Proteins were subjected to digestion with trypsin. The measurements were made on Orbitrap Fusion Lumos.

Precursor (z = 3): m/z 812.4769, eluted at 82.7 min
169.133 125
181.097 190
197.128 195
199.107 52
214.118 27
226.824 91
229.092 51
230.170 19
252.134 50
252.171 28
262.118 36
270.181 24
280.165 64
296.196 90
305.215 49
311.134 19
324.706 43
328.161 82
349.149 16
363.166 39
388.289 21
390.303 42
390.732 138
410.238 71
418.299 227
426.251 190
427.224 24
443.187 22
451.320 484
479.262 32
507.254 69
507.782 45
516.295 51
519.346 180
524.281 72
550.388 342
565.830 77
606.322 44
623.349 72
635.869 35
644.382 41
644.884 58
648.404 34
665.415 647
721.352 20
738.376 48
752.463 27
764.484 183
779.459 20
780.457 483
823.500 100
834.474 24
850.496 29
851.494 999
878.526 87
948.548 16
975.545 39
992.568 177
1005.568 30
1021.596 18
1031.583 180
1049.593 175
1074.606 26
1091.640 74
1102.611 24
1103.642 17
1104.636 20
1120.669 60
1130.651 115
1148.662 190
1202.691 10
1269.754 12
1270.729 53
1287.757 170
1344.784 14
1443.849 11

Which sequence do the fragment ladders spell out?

Taking the precursor at m/z 812.4769 with its charge of 3+, we get a neutral mass of 2434.409 Da.

y ladder, read from the C-terminal end, beginning with water plus a proton (19.018):
y1 451.320: +432.302 = K(+304.21)
y2 550.388: +99.068 = V
y3 665.415: +115.027 = D
y4 764.484: +99.069 = V
y5 878.526: +114.042 = N
y6 992.568: +114.042 = N
y7 1091.640: +99.072 = V
y9 1287.757: +196.117 = a gap, perhaps P + V
Taking the last y ion from MH+ leaves 1147.66 = a gap, left open

b series, read from the N-terminus, starting from a proton (1.007):
b1 418.299: +417.292 = L/I with the terminal +304.21
b2 519.346: +101.047 = T
b4 780.457: +261.111 = a gap, perhaps F + N
b5 851.494: +71.037 = A
b6 948.548: +97.054 = P
b7 1049.593: +101.045 = T
b8 1148.662: +99.069 = V
b10 1344.784: +196.122 = a gap, perhaps P + V
b11 1443.849: +99.065 = V

Combined: [TMTpro]-LT(261.111 Da)APTV(196.122 Da)VNNVDVK[TMTpro]. These steps give only the mass of each gap. Mass does not tell L from I, so L stands for either.

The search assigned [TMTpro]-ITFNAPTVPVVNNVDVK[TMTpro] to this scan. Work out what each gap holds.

- FN: calculated 261.111, observed 261.111
- PV: calculated 196.121, observed 196.122
Peptide mass: 2434.408 Da (calculated).

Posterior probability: 99%
Fragment matches: 851.49 b5+ | 665.42 y3+ | 451.32 y1+ | 780.46 b4+ | 550.39 y2+ | 418.30 b1+ | 197.13 internal VP | 1148.66 b8+ | 181.10 internal PT-H2O | 764.48 y4+ | 1031.58 b7-H2O+ | 519.35 b2+ | 992.57 y6+ | 1049.59 b7+ | 1287.76 y9+ | 169.13 internal VP-CO | 1130.65 b8-H2O+ | 823.50 a5+ | 296.20 internal VPV | 878.53 y5+ | 328.16 internal VNN | 1091.64 y7+ | 524.28 internal PVVNN | 623.35 internal PVVNNV | 410.24 internal PVVN | 1120.67 a8+ | 644.88 y9++ iso1 | 1270.73 y9-NH3+ | 199.11 internal PT | 229.09 internal NN | 305.22 cleaved tag | 390.30 a1+ | 644.38 y9++ | 975.55 y6-NH3+ | 363.17 internal TFN | 262.12 internal FN | 635.87 y9-NH3++ | 648.40 b3-H2O+ | 214.12 internal VN | 752.46 a4+ | 1074.61 y7-NH3+ | 834.47 b5-NH3+ | 443.19 internal NNVD | 1021.60 a7+ | 948.55 b6+ | 1344.78 b10+ | 1269.75 y9-H2O+ | 1443.85 b11+